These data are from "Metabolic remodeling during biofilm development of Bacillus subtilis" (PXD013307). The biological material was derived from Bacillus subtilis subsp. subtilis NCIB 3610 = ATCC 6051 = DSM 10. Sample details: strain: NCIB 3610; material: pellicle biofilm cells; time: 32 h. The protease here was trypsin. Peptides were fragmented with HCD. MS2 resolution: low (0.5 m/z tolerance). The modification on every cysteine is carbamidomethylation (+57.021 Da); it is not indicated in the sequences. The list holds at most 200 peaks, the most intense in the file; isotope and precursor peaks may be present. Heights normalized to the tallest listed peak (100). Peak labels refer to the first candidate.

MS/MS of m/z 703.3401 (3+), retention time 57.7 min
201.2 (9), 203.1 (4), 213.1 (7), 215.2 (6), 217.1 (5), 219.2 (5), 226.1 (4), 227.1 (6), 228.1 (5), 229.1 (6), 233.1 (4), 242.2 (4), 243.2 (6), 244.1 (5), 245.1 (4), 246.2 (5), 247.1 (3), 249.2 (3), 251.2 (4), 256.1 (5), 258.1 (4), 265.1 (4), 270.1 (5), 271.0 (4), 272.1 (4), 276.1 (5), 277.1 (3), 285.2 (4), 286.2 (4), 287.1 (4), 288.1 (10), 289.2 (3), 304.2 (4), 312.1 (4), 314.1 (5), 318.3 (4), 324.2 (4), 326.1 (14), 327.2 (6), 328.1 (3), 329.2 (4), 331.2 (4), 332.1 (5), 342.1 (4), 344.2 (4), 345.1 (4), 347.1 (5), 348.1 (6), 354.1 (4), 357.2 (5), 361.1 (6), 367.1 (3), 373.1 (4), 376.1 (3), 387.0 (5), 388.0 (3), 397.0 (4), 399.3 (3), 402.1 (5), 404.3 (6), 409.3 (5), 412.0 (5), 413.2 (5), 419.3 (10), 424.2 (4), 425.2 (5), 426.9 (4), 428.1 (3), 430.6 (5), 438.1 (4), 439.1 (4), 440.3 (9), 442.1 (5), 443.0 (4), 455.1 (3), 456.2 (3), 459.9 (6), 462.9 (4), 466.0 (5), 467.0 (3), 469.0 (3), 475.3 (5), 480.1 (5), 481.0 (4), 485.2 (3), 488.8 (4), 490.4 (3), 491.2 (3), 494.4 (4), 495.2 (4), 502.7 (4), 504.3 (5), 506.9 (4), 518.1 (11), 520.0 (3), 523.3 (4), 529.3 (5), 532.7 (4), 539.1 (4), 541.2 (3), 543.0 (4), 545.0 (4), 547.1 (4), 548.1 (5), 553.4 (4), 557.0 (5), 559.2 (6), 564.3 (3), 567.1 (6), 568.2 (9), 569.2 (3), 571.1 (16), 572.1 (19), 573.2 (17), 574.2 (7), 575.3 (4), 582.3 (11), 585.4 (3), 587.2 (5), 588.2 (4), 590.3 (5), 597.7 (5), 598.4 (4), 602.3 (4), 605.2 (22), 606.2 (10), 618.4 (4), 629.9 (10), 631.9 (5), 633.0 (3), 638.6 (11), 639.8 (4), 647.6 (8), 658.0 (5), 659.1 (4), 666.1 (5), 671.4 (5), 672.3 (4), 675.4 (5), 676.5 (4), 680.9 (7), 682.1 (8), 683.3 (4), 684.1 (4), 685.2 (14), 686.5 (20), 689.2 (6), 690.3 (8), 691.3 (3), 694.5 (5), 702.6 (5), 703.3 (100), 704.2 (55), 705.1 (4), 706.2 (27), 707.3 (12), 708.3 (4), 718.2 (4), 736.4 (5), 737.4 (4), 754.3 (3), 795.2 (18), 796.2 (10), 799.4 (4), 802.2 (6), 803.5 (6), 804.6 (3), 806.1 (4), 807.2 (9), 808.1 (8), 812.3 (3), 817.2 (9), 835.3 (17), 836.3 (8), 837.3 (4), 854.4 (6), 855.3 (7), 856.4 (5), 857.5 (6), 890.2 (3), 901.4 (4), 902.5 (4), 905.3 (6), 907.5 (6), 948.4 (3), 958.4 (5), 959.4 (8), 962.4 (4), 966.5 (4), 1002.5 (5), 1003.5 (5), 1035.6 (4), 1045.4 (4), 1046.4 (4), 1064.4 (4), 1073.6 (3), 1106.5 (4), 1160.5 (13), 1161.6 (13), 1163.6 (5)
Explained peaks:
288.1: y2
419.3: y3
480.1: b4
572.1: b10-NH3^2+ or b10-H2O^2+
605.2: y5
606.2: y5 M+1
682.1: b6
683.3: b6 M+1
706.2: y6
707.3: y6 M+1
795.2: b7
796.2: b7 M+1
835.3: y7
836.3: y7 M+1
948.4: y8
958.4: b8
1045.4: b9
1160.5: b10
Peptide call: KGFFSDLYSDLETGEMIR - 99%
Molecular formula: C94H142N22O31S | Monoisotopic mass: 2106.9932 Da | Share of listed intensity explained: 16% | Bonds covered: 11 of 17